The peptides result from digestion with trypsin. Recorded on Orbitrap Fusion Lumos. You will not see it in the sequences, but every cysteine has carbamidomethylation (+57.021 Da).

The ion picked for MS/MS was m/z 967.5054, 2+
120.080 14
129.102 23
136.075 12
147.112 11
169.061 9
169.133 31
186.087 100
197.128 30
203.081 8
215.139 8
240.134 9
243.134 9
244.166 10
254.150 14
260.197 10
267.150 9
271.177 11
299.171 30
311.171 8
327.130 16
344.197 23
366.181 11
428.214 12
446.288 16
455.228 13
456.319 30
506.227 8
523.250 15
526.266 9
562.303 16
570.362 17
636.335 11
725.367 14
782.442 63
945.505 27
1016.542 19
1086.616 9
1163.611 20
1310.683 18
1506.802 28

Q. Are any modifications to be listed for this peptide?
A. The answer is no.

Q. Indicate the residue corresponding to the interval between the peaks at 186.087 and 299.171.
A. The spacing of 113.084 matches leucine or isoleucine (L/I), whose residue mass is 113.084.

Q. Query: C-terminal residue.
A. Residue: lysine (K).

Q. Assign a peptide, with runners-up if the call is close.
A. ANIEPVFFAYPDNPVLK
Conf.: confident, 99%
Not ruled out: none

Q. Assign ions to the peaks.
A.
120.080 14 imm(F)
129.102 23 y1-H2O+
136.075 12 imm(Y)
147.112 11 y1+
169.061 9 b2-NH3+
169.133 31 internal PV-CO
186.087 100 b2+
197.128 30 internal PV
203.081 8 ?
215.139 8 internal IE-CO
240.134 9 ?
243.134 9 internal IE
244.166 10 ?
254.150 14 ?
260.197 10 y2+
267.150 9 ?
271.177 11 a3+
299.171 30 b3+
311.171 8 internal NPV
327.130 16 internal PDN
344.197 23 internal PVF
366.181 11 internal FFA
428.214 12 b4+
446.288 16 ?
455.228 13 ?
456.319 30 y4+
506.227 8 ?
523.250 15 internal PDNPV
526.266 9 ?
562.303 16 internal PVFFA
570.362 17 y5+
636.335 11 internal PDNPVL
725.367 14 internal PVFFAY
782.442 63 y7+
945.505 27 y8+
1016.542 19 y9+
1086.616 9 ?
1163.611 20 y10+
1310.683 18 y11+
1506.802 28 y13+

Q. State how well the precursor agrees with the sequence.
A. The computed m/z is 967.5066; the error is therefore -1.2 ppm.

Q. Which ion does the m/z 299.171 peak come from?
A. mz=299.171; ion=b3+; description=the first 3 residues (ANI), charge 1+